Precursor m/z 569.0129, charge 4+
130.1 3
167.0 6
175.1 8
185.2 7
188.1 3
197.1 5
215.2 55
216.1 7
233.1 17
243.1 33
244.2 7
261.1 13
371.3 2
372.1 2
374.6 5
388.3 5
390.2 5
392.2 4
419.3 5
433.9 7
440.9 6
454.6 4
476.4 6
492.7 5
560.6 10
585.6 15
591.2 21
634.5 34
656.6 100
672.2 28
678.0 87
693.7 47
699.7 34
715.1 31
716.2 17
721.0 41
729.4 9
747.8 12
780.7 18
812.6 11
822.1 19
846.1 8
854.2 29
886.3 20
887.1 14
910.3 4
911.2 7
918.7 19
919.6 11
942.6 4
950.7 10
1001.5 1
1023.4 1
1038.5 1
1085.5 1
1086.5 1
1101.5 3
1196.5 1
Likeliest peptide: LEM[+15.9949]EMEAARHEHQVM[+15.9949]LMR (0.60); else LEMEM[+15.9949]EAARHEHQVM[+15.9949]LMR (0.30); else LEM[+15.9949]EMEAARHEHQVMLM[+15.9949]R (0.05)
Too few site-determining ions to place the modification firmly.
Protein: Non-POU domain-containing octamer-binding protein (NONO, Q15233)
Position in protein: 296-313
Neutral mass: 2272.022 Da
Ions assigned (top candidate):
ion	m/z
y1	175.1
a2	215.2
b2	243.1
b3	390.2
y3	419.3
y14^3	585.6
b16^3	656.6
b11^2	672.2
y16^3	678.0
y17^3	721.0
y12^2	747.8
y13^2	812.6
b14^2	854.2
y15^2	942.6

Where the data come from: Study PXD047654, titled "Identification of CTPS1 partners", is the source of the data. In terms of species, the sample is from Homo sapiens. The sample: strain: HEK293T; material: cells; extract: GFP-Trap immunoprecipitate, on-bead tryptic digest. Protease: trypsin. Instrument: Orbitrap Fusion; fragmentation: HCD. The fragment scans are low resolution (about ±0.5 m/z).